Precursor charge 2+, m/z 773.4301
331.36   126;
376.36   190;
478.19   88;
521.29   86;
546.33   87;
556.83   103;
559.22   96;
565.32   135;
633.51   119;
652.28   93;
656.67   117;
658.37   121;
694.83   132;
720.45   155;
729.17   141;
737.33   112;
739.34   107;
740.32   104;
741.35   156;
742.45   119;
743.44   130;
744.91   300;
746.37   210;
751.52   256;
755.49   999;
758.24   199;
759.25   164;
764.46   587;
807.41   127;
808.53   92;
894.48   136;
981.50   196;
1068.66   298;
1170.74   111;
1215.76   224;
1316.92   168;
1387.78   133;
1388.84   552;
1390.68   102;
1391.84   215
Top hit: [TMT6plex]-TFSSSSSSK[Acetyl]K[TMT6plex] 0.99
PTMs: a TMT 6/10/11-plex tag on the N-terminus, acetylation on K9 and a TMT 6/10/11-plex tag on K10 | Chemical formula: C61[13C]8H114N14[15N]2O23 | Share of listed intensity explained: 37% | Species: Homo sapiens | Observed mass: 1544.846 Da | Residues whose order the peaks leave open: none
Annotated peaks:
331.36,b1
376.36,y1
478.19,b2
546.33,y2
565.32,b3
633.51,y3
652.28,b4
720.45,y4
739.34,b5
764.46,parent-H2O++
807.41,y5
894.48,y6
981.50,y7
1068.66,y8
1170.74,b9
1215.76,y9

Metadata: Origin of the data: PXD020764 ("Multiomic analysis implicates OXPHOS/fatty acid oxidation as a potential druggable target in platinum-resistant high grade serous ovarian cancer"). Species: Homo sapiens. Recorded for this sample: material: cells; health: high grade serous ovarian cancer; extract: acetyl-lysine peptide enrichment (acetylome); multiplexed conditions: cell line pairs (platinum-sensitive and resistant), carboplatin 8 h, 24 h or vehicle, plus bridge channel. Protease used: trypsin. Spectra were acquired by CID fragmentation; the instrument was Orbitrap Fusion. Low-resolution MS/MS; allow 0.5 m/z on fragment masses.